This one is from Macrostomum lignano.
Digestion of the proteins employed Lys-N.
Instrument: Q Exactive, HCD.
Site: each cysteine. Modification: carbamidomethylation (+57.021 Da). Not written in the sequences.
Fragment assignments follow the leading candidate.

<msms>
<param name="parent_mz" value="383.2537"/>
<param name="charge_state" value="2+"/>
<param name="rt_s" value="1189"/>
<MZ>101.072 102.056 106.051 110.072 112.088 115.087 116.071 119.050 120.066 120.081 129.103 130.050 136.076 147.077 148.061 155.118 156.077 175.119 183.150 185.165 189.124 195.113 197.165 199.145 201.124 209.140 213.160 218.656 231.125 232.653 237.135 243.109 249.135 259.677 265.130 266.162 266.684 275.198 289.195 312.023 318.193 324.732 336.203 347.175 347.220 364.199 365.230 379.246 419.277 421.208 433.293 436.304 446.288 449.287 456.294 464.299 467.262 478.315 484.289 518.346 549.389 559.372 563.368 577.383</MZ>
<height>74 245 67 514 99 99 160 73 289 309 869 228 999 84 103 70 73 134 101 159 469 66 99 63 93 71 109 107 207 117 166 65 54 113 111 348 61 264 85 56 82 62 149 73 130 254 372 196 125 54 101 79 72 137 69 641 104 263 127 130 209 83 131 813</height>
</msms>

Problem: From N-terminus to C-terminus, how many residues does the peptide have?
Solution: It has 7 residues.

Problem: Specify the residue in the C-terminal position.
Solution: The residue is alanine (A).

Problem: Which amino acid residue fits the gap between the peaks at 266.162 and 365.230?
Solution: Spacing 99.068 -> valine (V), residue mass 99.068.

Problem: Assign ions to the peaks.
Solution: 110.072 H immonium, 189.124 y2, 232.653 b4^2, 249.135 b2-17, 266.162 b2, 289.195 b5^2, 336.203 internal HVV, 347.220 b3-18, 365.230 b3, 436.304 a4, 446.288 b4-18, 449.287 internal HVVI, 464.299 b4, 549.389 a5, 559.372 b5-18, 577.383 b5

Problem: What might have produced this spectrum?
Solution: KHVVIVA
Match probability: 95%

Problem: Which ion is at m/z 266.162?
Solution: m/z 266.162 is identified as b2, representing the first 2 residues (KH), charge 1+.